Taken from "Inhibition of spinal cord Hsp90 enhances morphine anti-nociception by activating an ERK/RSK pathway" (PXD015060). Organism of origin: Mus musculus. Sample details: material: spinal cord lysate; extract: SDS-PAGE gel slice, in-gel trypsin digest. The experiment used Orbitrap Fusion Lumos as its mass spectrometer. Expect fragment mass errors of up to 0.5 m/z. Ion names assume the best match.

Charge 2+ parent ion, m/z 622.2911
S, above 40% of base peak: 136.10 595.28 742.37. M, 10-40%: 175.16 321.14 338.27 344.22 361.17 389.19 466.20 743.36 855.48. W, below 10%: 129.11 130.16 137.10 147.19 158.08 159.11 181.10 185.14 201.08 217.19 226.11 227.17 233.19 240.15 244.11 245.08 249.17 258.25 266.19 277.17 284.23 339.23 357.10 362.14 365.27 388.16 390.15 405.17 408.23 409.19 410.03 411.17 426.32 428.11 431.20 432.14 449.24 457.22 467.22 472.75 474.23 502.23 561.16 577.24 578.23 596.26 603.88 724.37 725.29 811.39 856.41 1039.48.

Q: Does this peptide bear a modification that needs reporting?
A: Yes. On the peptide: ammonia loss on the N-terminus.

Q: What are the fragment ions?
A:
| m/z | ion |
|---|---|
| 136.10 | immonium Y |
| 158.08 | y1-17 |
| 175.16 | y1 |
| 226.11 | b2 |
| 321.14 | y2-17 |
| 338.27 | y2 |
| 361.17 | a3 |
| 389.19 | b3 |
| 390.15 | b3 13C |
| 449.24 | y3-17 |
| 466.20 | y3 |
| 467.22 | y3 13C |
| 474.23 | a4 |
| 502.23 | b4 |
| 577.24 | y4-18 |
| 595.28 | y4 |
| 596.26 | y4 13C |
| 724.37 | y5-18 |
| 725.29 | y5-17 |
| 742.37 | y5 |
| 743.36 | y5 13C |
| 855.48 | y6 |
| 856.41 | y6 13C |

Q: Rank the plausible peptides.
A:
1) [-17.0265]-QNYLFEQYR - 99%

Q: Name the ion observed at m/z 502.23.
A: What appears at m/z 502.23 is b4, namely the first 4 residues (QNYL), charge 1+.

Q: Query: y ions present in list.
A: y1, y2, y3, y4, y5 and y6.